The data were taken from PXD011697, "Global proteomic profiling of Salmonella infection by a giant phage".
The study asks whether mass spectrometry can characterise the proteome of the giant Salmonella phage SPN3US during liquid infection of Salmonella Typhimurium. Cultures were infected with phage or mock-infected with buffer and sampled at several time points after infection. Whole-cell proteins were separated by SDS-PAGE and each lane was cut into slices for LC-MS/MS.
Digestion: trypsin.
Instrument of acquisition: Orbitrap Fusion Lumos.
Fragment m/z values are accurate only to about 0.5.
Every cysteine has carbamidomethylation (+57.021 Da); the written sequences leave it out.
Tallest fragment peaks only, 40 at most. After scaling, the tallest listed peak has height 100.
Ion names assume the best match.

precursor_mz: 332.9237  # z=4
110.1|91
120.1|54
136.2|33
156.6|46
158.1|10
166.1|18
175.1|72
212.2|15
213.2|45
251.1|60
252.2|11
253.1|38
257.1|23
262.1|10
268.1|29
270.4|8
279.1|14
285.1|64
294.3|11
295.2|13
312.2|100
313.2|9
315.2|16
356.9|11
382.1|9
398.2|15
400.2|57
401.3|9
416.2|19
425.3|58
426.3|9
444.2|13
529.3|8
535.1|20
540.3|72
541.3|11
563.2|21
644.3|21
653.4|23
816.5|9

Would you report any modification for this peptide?
Negative.

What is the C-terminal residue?
Residue: arginine (R).

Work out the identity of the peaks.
{"y1 +R": 175.1, "y2 +H": 312.2, "y2^2": 156.6, "y3 +L": 425.3, "y3^2": 213.2, "y4 +D": 540.3, "y4^2": 270.4, "y5 +L": 653.4, "y6 +Y": 816.5, "y8^2 +HD": 535.1, "y8^3": 356.9, "b3 +LFH": 398.2, "b4^2 +D": 257.1, "y1-17": 158.1, "y2-17": 295.2, "Imm-H": 110.1, "Imm-F": 120.1, "Imm-Y": 136.2, "y3+i": 426.3, "y4+i": 541.3}

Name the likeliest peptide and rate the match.
LFHDYLDLHR
Confidence: 99%

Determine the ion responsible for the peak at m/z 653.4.
m/z 653.4 is labelled y5, which refers to the last 5 residues (LDLHR), charge 1+.

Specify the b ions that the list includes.
b3 and b4.

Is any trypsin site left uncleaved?
No missed cleavages.

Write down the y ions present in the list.
y1, y2, y3, y4, y5, y6 and y8.